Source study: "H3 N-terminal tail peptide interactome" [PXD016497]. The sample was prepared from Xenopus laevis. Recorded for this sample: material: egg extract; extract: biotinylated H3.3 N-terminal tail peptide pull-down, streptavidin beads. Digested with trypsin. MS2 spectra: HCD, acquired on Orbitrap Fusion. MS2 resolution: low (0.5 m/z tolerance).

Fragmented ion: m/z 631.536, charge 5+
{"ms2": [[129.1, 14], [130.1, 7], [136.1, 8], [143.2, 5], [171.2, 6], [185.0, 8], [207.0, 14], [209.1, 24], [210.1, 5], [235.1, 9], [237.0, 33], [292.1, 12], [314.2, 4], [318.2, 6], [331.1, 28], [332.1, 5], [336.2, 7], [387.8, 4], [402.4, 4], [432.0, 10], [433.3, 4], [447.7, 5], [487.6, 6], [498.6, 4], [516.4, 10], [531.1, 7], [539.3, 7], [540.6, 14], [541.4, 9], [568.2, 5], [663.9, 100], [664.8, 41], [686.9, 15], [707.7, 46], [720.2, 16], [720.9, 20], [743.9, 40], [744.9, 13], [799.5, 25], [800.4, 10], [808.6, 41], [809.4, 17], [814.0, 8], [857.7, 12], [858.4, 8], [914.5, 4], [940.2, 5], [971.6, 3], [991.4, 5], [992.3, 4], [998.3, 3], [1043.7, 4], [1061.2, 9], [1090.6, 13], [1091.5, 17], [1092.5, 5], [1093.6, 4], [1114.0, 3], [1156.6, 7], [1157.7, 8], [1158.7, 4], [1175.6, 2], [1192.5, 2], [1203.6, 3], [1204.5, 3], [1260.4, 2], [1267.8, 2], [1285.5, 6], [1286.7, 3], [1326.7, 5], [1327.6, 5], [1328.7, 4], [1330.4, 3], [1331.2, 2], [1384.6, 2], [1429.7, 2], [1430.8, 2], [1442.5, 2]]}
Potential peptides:
  HVVFGRVVEGMDIVENLDRLGSQSGKPSK: high, 90%
Chemical formula: C136H225N41O43S
Monoisotopic mass: 3152.6401 Da
Explained intensity: 47%
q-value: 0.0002
Observed mass: 3152.644 Da
Matched peaks: y3 at 331.1 | y5 at 516.4 | y13(2+) at 686.9 | y14(2+) at 743.9 | y15(2+) at 808.6 | y17(2+) at 914.5 | b2 at 237.0 | b3 at 336.2 | b12 at 1326.7 | b12(2+) at 663.9 | b13(2+) at 720.2 | y1-18 at 129.1 | y3-17 at 314.2 | y10-17 at 971.6 | y15-18(2+) at 799.5 | b3-18 at 318.2 | a2 at 209.1 | b10(2+) or b5 at 540.6 | y9-18 or y16(2+) at 857.7